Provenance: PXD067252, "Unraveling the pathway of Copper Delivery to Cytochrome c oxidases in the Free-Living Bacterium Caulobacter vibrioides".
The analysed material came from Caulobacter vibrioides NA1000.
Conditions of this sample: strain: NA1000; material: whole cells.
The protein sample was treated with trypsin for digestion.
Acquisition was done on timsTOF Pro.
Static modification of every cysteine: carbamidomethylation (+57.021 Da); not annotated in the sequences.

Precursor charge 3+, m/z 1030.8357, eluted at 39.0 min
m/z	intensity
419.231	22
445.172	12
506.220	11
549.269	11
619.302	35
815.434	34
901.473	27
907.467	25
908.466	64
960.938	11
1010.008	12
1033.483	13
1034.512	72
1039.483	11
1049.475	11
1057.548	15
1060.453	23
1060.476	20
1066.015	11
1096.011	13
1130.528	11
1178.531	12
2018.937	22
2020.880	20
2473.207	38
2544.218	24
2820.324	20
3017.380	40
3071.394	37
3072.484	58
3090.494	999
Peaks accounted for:
815.434: y8
907.467: y18^2
419.231: b4
619.302: b6 +EA
1178.531: b11
2018.937: b19
2544.218: b25
3090.494: p
Potential peptides:
  ISAFEANCDGLVGPTHSYVGLSPGNLASTR, 60%
Neutral mass: 3089.485 Da